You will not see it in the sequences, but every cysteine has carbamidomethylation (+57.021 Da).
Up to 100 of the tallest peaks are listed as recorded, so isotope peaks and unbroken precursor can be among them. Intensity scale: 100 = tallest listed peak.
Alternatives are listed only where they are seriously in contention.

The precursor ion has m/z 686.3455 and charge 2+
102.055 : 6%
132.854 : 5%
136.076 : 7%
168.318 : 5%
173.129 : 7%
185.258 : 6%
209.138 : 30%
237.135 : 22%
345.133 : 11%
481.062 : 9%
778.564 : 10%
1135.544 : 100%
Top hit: HVPNFSCLIER
Assignment confidence: toss-up, 60%
Not ruled out: none
Assignments:
y9: 1135.54
a2: 209.14
b2: 237.14
imm. E: 102.06

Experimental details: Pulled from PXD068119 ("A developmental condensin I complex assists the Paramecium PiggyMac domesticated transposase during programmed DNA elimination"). Organism(s): Paramecium tetraurelia. The study asks how the Paramecium PiggyMac (Pgm) domesticated transposase and its PgmL partners are targeted during programmed DNA elimination. Proximity labelling proteomes of Pgm and PgmL4a revealed condensin I subunits, and immunoprecipitations of a developmental condensin tested its physical links to the cleavage machinery. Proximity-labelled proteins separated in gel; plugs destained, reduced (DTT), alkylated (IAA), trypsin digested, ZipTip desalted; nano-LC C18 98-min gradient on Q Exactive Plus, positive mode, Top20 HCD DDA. The protease here was trypsin.